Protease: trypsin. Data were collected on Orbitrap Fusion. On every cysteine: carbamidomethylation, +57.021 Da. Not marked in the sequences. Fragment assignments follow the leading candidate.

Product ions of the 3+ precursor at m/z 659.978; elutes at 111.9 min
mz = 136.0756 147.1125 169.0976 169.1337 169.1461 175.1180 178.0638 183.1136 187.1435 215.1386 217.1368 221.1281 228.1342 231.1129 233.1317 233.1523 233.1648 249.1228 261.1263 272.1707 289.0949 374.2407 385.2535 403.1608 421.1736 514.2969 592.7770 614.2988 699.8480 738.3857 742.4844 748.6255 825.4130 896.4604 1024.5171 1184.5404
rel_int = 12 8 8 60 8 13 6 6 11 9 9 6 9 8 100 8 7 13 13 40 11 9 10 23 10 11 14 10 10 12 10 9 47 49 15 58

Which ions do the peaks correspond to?
175.12 [y1 +R], 272.17 [y2 +P], 385.25 [y3 +L], 514.30 [y4 +E], 738.39 [y6 +SH], 825.41 [y7 +S], 896.46 [y8 +A], 1024.52 [y9 +Q], 1184.54 [y10 +C], 592.78 [y10 2+], 699.85 [y12 2+ +TI], 261.13 [b2 +M(ox)I], 233.13 [a2], 187.14 [int(TI-CO)], 215.14 [int(TI)], 221.13 [int(FT-CO)], 231.11 [int(FT-H2O)], 249.12 [int(FT)], 289.09 [int(CQ)], 421.17 [int(GDFT)]

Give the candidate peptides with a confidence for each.
M(ox)IGDFTICQASSHELPR
Reliability: 99%
Alternative assignments: none close

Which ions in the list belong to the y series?
y1, y2, y3, y4, y6, y7, y8, y9, y10 and y12.

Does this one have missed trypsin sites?
None present.

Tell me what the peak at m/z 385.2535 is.
The peak at m/z 385.2535 is y3: the last 3 residues (LPR), charge 1+.

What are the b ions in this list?
b2.